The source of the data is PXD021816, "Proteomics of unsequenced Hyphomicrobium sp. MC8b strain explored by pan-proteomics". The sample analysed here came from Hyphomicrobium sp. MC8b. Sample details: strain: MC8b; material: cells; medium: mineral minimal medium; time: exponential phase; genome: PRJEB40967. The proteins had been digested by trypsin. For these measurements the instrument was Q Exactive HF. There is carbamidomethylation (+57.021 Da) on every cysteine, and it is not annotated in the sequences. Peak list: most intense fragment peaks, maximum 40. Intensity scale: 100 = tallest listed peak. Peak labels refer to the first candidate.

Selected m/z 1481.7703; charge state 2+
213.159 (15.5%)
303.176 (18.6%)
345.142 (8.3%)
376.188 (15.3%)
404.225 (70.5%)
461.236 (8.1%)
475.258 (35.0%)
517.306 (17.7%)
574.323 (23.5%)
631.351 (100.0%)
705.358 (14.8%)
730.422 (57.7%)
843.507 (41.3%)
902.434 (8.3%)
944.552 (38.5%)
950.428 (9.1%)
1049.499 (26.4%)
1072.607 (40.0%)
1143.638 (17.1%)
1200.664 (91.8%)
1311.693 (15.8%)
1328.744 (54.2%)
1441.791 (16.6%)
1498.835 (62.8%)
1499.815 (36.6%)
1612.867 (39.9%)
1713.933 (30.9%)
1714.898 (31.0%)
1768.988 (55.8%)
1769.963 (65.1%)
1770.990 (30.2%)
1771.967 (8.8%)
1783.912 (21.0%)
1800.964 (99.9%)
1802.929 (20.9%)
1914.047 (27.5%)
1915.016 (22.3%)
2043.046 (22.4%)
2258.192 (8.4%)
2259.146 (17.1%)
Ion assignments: 303.176 -> y2 +QR | 404.225 -> y3 +T | 517.306 -> y4 +I | 631.351 -> y5 +N | 730.422 -> y6 +V | 843.507 -> y7 +L | 944.552 -> y8 +T | 1072.607 -> y9 +Q | 1143.638 -> y10 +A | 1200.664 -> y11 +G | 1328.744 -> y12 +Q | 1441.791 -> y13 +L | 1498.835 -> y14 +G | 1612.867 -> y15 +N | 1800.964 -> y17 +TS | 1914.047 -> y18 +I | 2043.046 -> y19 +E | 2258.192 -> y21 +SQ | 213.159 -> b2 +VL | 475.258 -> b4 +FD | 574.323 -> b5 +V | 705.358 -> b6 +M | 1049.499 -> b9 +SQE | 1311.693 -> y12-NH3 | 1783.912 -> y17-NH3 | 902.434 -> b8-H2O | 345.142 -> internal SQE | 376.188 -> internal LFD
Proposed peptide: VLFDVMSQEITSNGLQGAQTLVNITQR - 99%
Theoretical neutral mass: 2961.5230 Da | Precursor error: +1.0 ppm | Matched intensity: 75% | Precursor neutral mass: 2961.526 Da | Order taken from the database: V1-L2, F3-D4, S7-Q8, T11-S12, Q26-R27